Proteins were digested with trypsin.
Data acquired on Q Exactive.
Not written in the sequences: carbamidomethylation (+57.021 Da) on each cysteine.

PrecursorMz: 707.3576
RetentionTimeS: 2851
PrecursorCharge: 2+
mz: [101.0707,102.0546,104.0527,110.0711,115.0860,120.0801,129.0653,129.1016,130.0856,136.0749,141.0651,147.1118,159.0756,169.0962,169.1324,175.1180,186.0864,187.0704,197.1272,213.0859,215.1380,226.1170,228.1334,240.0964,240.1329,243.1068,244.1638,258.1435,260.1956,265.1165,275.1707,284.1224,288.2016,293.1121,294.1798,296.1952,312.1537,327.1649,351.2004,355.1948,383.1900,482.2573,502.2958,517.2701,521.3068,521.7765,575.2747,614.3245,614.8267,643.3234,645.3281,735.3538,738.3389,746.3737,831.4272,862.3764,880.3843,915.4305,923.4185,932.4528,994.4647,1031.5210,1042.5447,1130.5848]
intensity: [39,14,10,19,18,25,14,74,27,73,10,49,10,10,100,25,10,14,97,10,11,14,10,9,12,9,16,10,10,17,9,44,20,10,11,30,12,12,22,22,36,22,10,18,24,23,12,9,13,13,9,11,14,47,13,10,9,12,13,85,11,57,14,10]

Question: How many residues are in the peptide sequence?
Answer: The peptide has 12 residues.

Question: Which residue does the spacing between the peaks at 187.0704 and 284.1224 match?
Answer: Peak-to-peak difference 97.0520; matches proline (P), residue mass 97.0528.

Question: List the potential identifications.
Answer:
  ADPVVWTQNQQK: 99%

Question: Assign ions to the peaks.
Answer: 147.1118 (y1); 275.1707 (y2); 517.2701 (y4); 645.3281 (y5); 746.3737 (y6); 932.4528 (y7); 1031.5210 (y8); 1130.5848 (y9); 614.3245 (y10 2+); 187.0704 (b2); 284.1224 (b3); 383.1900 (b4); 482.2573 (b5); 129.1016 (y1-H2O); 130.0856 (y1-NH3); 258.1435 (y2-NH3); 915.4305 (y7-NH3); 994.4647 (b9-NH3); 159.0756 (a2); 355.1948 (a4); 296.1952 (internal PVV); 312.1537 (internal DPV); 101.0707 (immonium Q); 614.8267 (y10 2+ 13C)

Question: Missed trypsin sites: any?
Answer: Zero.

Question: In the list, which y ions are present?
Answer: y1, y2, y4, y5, y6, y7, y8, y9 and y10.

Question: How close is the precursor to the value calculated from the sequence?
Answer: Theoretical m/z 707.3597; mass error -3.0 ppm.